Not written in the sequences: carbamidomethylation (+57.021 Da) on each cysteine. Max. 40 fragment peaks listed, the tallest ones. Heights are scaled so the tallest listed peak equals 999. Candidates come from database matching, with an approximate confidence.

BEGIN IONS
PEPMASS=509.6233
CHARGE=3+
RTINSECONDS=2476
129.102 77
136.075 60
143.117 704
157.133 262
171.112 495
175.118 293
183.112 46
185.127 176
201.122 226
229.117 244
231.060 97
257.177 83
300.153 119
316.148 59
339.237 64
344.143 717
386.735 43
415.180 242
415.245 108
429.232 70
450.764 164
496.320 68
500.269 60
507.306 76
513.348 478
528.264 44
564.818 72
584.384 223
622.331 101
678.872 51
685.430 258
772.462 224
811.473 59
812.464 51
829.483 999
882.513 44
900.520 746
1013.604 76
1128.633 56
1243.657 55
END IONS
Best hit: VALDDLAGSTAPLKR
P(correct): 0.99
Mods: none
Monoisotopic mass: 1525.8464 Da
Mass error: +1.1 ppm
Matched intensity: 95%
Backbone bonds with an ion: 11 of 14
From protein: Uncharacterized protein (PTTT1_LOCUS52891, A0A8J9XAA0)
Matched peaks:
a2	143.117
int. AL-CO	157.133
b2	171.112
y1	175.118
int. AL	185.127
int. LD-CO	201.122
int. LD	229.117
int. DD	231.060
y4++	257.177
int. ALD	300.153
int. PLK	339.237
int. LDD	344.143
y7++	386.735
int. ALDD	415.180
y8++	415.245
y9++	450.764
y4-NH3	496.320
y10++	507.306
y4	513.348
y11++	564.818
y5	584.384
y12++	622.331
y13++	678.872
y6	685.430
y7	772.462
y8-H2O	811.473
y8-NH3	812.464
y8	829.483
y9-H2O	882.513
y9	900.520
y10	1013.604
y11	1128.633
y12	1243.657

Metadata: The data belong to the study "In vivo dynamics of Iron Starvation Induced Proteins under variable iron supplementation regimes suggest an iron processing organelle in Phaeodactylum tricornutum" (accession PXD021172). The origin of the sample is Phaeodactylum tricornutum. The protease here was trypsin. Measurements were performed with Q Exactive Plus as the instrument.